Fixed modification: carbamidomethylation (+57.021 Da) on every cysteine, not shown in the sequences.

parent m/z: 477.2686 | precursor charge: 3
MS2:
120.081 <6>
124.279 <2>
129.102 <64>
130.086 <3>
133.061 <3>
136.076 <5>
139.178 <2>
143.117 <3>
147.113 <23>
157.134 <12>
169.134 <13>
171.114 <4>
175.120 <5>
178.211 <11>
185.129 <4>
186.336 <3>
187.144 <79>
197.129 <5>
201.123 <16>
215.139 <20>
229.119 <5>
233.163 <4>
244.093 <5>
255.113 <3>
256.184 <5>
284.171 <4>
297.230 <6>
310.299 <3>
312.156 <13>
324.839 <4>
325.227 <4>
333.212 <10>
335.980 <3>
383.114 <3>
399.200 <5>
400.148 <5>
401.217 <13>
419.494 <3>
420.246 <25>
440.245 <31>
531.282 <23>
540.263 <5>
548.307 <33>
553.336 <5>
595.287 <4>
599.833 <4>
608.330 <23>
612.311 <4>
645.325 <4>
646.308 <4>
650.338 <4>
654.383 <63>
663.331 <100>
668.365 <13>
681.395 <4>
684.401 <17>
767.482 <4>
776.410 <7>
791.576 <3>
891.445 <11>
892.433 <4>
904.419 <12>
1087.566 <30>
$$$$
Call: TIKPVDIDQSSVK
How sure: 99%
PTMs: none; Chemical formula: C62H108N16O22; Precursor error: +1.1 ppm; Bond coverage: 9 of 12; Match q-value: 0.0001; Source protein: Nesprin-1-like isoform X1 (LOC113497210, A0A7E5VVT2); Location: 11306-11318; Protein's organism: Trichoplusia ni; Precursor neutral mass: 1428.784 Da; Order taken from the database: T1-I2, P4-V5, S11-V12
Peak annotations: {"129.10": "y(1)-H2O", "130.09": "y(1)-NH3", "147.11": "y(1)", "187.14": "a(2)", "197.13": "b(2)-H2O", "201.12": "int. DI-CO", "215.14": "b(2)", "229.12": "int. DI", "244.09": "int. DQ", "312.16": "int. PVD", "325.23": "b(3)-H2O", "333.21": "y(3)", "420.25": "y(4)", "531.28": "y(5)-NH3", "548.31": "y(5)", "608.33": "y(11)++", "645.33": "y(6)-H2O", "646.31": "y(6)-NH3", "654.38": "b(6)", "663.33": "y(6)", "776.41": "y(7)", "891.45": "y(8)", "1087.57": "y(10)"}

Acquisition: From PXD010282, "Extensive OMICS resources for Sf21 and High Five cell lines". The study's record names Spodoptera frugiperda and Trichoplusia ni. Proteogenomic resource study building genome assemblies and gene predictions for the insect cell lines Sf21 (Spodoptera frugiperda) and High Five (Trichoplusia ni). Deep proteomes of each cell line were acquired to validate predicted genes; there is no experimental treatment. Conditions of this sample: strain: High Five; material: cells; extract: tryptic peptides, high pH reversed-phase prefractionated; method: MaxQuant Andromeda peak list, HCD FTMS. For digestion, trypsin was used. Charge deconvolution was applied to those fragments whose charge was readable.